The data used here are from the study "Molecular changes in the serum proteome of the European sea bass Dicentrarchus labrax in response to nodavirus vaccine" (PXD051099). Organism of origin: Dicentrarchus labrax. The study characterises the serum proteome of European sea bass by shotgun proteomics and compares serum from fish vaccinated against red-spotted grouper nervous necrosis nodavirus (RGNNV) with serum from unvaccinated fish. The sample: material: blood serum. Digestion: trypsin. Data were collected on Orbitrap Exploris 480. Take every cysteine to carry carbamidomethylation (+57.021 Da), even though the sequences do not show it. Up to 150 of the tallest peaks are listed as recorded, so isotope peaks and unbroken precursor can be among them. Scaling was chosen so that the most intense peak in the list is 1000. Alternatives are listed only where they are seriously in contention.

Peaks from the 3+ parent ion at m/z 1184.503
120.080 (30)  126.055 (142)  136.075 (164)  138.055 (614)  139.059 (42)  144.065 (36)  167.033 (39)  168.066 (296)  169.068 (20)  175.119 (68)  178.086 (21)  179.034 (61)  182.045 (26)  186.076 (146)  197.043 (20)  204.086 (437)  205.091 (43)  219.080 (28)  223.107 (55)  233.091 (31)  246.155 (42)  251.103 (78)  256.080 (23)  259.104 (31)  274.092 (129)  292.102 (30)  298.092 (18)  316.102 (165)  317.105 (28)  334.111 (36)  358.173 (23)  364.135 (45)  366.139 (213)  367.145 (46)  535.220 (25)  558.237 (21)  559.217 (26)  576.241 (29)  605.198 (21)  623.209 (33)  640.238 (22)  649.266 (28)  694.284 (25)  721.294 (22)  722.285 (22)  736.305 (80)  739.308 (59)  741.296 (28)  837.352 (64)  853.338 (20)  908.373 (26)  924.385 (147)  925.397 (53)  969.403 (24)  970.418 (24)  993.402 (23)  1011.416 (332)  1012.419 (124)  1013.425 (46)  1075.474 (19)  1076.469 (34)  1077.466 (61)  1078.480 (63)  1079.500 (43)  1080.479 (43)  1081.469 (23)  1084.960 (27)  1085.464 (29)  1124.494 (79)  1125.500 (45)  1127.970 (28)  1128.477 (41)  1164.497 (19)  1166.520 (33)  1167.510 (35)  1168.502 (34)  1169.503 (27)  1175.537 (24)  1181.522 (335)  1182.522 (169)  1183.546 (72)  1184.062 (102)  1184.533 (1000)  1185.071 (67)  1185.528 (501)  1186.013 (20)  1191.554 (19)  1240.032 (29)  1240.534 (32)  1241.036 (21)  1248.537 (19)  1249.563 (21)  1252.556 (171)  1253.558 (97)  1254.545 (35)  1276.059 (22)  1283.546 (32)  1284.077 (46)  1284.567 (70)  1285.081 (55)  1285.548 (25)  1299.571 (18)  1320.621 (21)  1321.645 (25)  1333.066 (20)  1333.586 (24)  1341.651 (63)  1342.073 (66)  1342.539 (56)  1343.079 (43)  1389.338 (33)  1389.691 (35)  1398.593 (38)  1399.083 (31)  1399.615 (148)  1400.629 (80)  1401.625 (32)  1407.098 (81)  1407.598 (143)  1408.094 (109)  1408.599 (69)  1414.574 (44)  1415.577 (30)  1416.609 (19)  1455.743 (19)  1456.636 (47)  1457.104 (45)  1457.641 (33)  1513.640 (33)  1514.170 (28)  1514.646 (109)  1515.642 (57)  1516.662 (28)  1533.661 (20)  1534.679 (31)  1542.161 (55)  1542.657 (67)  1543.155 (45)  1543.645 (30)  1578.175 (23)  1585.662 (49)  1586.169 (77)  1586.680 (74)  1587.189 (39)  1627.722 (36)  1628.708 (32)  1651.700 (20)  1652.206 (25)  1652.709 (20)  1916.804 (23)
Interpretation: YSMSGNVMDAQLSHNCELDFAGLSSTSNCEAR
Probability: 99%
Modifications: only the fixed ones; Elemental formula: C143H223N43O55S4; Calculated monoisotopic mass: 3550.4858 Da; Bond coverage: 24 of 31; Protein match: Apolipoprotein Ba (apoba, A0A8C4DSJ0); Organism: Dicentrarchus labrax; Residues whose order the peaks leave open: Y1-S2, M8-D9, Q11-L12, S13-N15, C16-E17, C29-E30
Fragment ions: 175.12 y1; 246.16 y2; 535.22 y4; 649.27 y5; 736.31 y6; 837.35 y7; 924.39 y8; 1011.42 y9; 1124.49 y10; 1181.52 y11; 1252.56 y12; 1399.62 y13; 1514.65 y14; 1627.72 y15; 1916.80 y17; 1127.97 y20²⁺; 1248.54 y22²⁺; 1284.08 y23²⁺; 1407.10 y25²⁺; 1456.64 y26²⁺; 1513.64 y27²⁺; 1542.16 y28²⁺; 1585.66 y29²⁺; 251.10 b2; 640.24 b6; 739.31 b7; 358.17 y3-NH3; 993.40 y9-H2O; 1164.50 y11-NH3; 1240.03 y22-NH3²⁺; 1398.59 y25-NH3²⁺; 1533.66 y28-NH3²⁺; 233.09 b2-H2O; 364.14 b3-H2O; 623.21 b6-NH3; 721.29 b7-H2O; 722.29 b7-NH3; 223.11 a2; 219.08 int SM; 259.10 int SGN; 120.08 Imm-F; 136.08 Imm-Y; 1012.42 y9+i; 1013.43 y9+2i; 1125.50 y10+i; 1128.48 y20²⁺+i; 1182.52 y11+i; 1240.53 y22-NH3²⁺+i; 1241.04 y22-NH3²⁺+2i; 1253.56 y12+i; 1399.08 y25-NH3²⁺+i; 1400.63 y13+i; 1401.63 y13+2i; 1407.60 y25²⁺+i; 1408.09 y25²⁺+2i; 1408.60 y25²⁺+3i; 1515.64 y14+i; 1542.66 y28²⁺+i; 1543.16 y28²⁺+2i; 1543.65 y28²⁺+3i; 1586.17 y29²⁺+i; 1586.68 y29²⁺+2i; 1587.19 y29²⁺+3i